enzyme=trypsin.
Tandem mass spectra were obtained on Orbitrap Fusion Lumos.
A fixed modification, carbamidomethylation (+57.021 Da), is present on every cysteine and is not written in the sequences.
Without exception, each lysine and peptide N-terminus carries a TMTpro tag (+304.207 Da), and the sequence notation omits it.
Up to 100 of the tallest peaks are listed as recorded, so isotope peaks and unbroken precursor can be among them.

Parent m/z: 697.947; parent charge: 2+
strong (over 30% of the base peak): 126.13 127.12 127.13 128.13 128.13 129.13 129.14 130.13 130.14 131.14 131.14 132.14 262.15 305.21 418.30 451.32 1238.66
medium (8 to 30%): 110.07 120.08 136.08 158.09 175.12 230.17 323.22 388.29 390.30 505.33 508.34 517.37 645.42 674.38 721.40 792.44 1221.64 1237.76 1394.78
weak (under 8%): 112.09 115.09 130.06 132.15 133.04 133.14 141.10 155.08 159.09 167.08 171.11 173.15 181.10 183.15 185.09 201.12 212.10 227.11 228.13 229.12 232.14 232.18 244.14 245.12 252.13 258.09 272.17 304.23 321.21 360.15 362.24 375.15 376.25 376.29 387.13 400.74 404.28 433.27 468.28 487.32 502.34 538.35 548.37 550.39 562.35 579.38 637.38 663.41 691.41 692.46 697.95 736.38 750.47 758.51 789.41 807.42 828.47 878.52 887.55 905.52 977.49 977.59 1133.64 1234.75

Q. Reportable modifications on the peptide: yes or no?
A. No modifications to list.

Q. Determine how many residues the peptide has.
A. It contains 7 residues.

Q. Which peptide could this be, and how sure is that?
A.
* IVQLEGK | very high, 99%

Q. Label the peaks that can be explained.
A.
* 129.13 = tag reporter
* 130.13 = tag reporter
* 128.13 = tag reporter
* 126.13 = tag reporter
* 131.14 = tag reporter
* 130.14 = tag reporter
* 132.14 = tag reporter
* 128.13 = tag reporter
* 131.14 = tag reporter
* 129.14 = tag reporter
* 127.12 = tag reporter
* 127.13 = tag reporter
* 418.30 = b1
* 451.32 = y1
* 305.21 = cleaved tag
* 390.30 = a1
* 517.37 = b2
* 508.34 = y2
* 645.42 = b3
* 697.95 = precursor^2
* 637.38 = y3
* 750.47 = y4
* 887.55 = b5
* 878.52 = y5
* 758.51 = b4
* 977.59 = y6
* 132.15 = tag reporter
* 133.14 = tag reporter
Probable co-eluting peptide: LSTDAILDSR, charge 2, m/z 697.89; its peaks: y1 175.12, y2 262.15, b2 505.33, y6 674.38, b4 721.40, y7 789.41, b5 792.44, b6 905.52, y9 977.49, b8 1133.64